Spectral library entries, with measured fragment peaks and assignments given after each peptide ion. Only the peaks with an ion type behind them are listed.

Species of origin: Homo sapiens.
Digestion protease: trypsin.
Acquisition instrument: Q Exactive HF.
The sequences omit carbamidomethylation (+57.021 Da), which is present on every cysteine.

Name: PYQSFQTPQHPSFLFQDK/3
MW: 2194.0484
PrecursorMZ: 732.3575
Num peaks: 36
147.112 15 y1
185.091 7 int. PS
198.087 6 int. QS-H2O
212.102 8 int. QT-H2O
216.097 11 int. QS
226.120 20 int. PQ
230.113 7 int. QT
233.129 100 a2
235.116 6 int. HP
261.123 43 b2
262.142 20 y2
276.133 16 int. FQ
292.129 11 int. YQ
332.158 8 int. PSF
372.185 8 y3-H2O
373.172 11 y3-NH3
389.183 22 b3
390.199 12 y3
445.241 5 int. PSFL
537.270 18 y4
559.781 5 y9^2
650.345 9 y5
672.338 13 y11^2
722.862 7 y12^2
778.373 6 y13-NH3^2
797.416 10 y6
884.459 12 y7
903.936 7 y15^2
904.430 9 y15^2+i
959.459 7 y16-NH3^2
964.487 5 y8-NH3
981.495 72 y8
1118.555 10 y9
1119.556 10 y9+i
1343.683 26 y11
1444.721 6 y12
Reliability: 99%

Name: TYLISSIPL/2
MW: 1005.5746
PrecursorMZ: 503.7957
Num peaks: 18
173.128 1 int. IS-CO
199.181 4 int. LI-CO
201.123 3 int. IS
227.174 5 int. LI
229.153 100 y2
237.122 21 a2
247.107 1 b2-H2O
249.159 2 int. YL-CO
265.117 25 b2
270.145 4 int. ISS-H2O
277.155 4 int. YL
288.155 1 int. ISS
314.206 2 int. LIS
360.190 3 b3-H2O
378.205 17 b3
491.287 3 b4
560.307 2 b5-H2O
647.347 2 b6-H2O
Reliability: 95%